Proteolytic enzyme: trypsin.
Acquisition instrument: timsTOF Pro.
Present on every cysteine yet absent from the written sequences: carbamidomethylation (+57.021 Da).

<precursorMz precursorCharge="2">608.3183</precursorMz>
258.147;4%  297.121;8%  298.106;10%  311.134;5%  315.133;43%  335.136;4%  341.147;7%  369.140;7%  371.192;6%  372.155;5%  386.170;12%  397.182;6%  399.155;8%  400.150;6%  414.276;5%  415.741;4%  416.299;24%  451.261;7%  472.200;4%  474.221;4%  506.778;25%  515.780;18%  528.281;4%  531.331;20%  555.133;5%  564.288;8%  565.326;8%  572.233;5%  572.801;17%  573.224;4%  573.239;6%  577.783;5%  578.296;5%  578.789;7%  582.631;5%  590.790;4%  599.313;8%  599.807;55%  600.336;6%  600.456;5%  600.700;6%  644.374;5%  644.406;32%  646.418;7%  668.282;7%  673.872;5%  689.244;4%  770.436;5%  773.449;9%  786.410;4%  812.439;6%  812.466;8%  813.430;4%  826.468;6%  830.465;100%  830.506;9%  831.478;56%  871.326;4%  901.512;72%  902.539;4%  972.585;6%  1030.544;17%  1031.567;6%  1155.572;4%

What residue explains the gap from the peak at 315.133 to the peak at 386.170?
gap=71.037; residue=alanine (A); residue mass=71.037

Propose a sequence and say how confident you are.
ANEAGELDLKR
Certainty: 99%

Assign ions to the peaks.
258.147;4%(unassigned)  297.121;8%(b3-H2O)  298.106;10%(b3-NH3)  311.134;5%(unassigned)  315.133;43%(b3)  335.136;4%(unassigned)  341.147;7%(unassigned)  369.140;7%(b4-NH3)  371.192;6%(int AGEL)  372.155;5%(int NEAG)  386.170;12%(b4)  397.182;6%(unassigned)  399.155;8%(unassigned)  400.150;6%(unassigned)  414.276;5%(unassigned)  415.741;4%(y7++)  416.299;24%(y3)  451.261;7%(y8++)  472.200;4%(unassigned)  474.221;4%(unassigned)  506.778;25%(y9-H2O++)  515.780;18%(y9++)  528.281;4%(unassigned)  531.331;20%(y4)  555.133;5%(unassigned)  564.288;8%(y10-NH3++)  565.326;8%(unassigned)  572.233;5%(b6)  572.801;17%(y10++)  573.224;4%(unassigned)  573.239;6%(unassigned)  577.783;5%(unassigned)  578.296;5%(unassigned)  578.789;7%(unassigned)  582.631;5%(unassigned)  590.790;4%(unassigned)  599.313;8%(p-H2O++)  599.807;55%(p-NH3++)  600.336;6%(unassigned)  600.456;5%(unassigned)  600.700;6%(unassigned)  644.374;5%(unassigned)  644.406;32%(y5)  646.418;7%(unassigned)  668.282;7%(b7-NH3)  673.872;5%(unassigned)  689.244;4%(unassigned)  770.436;5%(unassigned)  773.449;9%(y6)  786.410;4%(unassigned)  812.439;6%(unassigned)  812.466;8%(y7-H2O)  813.430;4%(unassigned)  826.468;6%(unassigned)  830.465;100%(y7)  830.506;9%(unassigned)  831.478;56%(unassigned)  871.326;4%(unassigned)  901.512;72%(y8)  902.539;4%(unassigned)  972.585;6%(unassigned)  1030.544;17%(y9)  1031.567;6%(unassigned)  1155.572;4%(unassigned)